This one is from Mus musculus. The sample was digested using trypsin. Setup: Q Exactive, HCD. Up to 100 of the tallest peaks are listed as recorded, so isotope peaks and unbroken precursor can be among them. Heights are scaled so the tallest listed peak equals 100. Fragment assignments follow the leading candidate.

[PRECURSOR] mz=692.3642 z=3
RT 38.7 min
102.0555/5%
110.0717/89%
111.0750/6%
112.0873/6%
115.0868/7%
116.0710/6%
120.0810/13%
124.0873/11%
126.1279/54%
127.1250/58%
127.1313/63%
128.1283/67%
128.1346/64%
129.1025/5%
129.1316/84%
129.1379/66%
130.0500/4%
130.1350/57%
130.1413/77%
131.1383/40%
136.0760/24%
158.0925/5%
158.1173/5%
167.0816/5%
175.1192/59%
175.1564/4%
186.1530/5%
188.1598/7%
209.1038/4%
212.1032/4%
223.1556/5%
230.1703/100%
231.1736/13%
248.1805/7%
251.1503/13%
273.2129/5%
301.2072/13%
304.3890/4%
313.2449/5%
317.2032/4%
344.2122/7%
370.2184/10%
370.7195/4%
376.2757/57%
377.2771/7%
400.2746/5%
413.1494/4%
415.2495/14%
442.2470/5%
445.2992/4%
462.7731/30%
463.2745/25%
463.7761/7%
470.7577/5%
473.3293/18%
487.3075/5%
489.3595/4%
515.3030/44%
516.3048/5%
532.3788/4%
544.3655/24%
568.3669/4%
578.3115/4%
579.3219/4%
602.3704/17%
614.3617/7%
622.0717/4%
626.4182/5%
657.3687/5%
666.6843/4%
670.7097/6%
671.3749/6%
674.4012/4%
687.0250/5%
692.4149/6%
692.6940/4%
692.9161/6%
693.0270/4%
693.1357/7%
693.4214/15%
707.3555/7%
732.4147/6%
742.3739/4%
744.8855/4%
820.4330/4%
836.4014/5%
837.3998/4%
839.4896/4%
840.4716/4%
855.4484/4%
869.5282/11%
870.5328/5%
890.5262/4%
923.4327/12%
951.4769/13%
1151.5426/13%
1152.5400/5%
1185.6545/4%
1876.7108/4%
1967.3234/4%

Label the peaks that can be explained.
y(1)+ 175.1192, y(5)+ 674.4012, y(7)++ 462.7731, b(1)+ 344.2122, b(2)+ 415.2495, b(3)+ 578.3115, b(4)+ 707.3555, b(5)+ 836.4014, b(6)+ 923.4327, b(8)+ 1151.5426, y(1)-NH3+ 158.0925, y(5)-NH3+ 657.3687, imm E 102.0555, imm H 110.0717, imm R-NH3 112.0873, imm Y 136.0760, whole tag 230.1703, reporter 126.1279, reporter 127.1250, reporter 127.1313, reporter 128.1283, reporter 128.1346, reporter 129.1316, reporter 129.1379, reporter 130.1350, reporter 130.1413, reporter 131.1383, imm H 13C 111.0750, whole tag 13C 231.1736, y(7)++ 13C 463.2745, y(7)++ 13C2 463.7761, b(5)+ 13C 837.3998, b(8)+ 13C 1152.5400

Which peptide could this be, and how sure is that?
1. [+229.1629]-NAYEESLDHLETLRR 0.99

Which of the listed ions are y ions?
y1, y5 and y7.

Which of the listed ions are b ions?
b1, b2, b3, b4, b5, b6 and b8.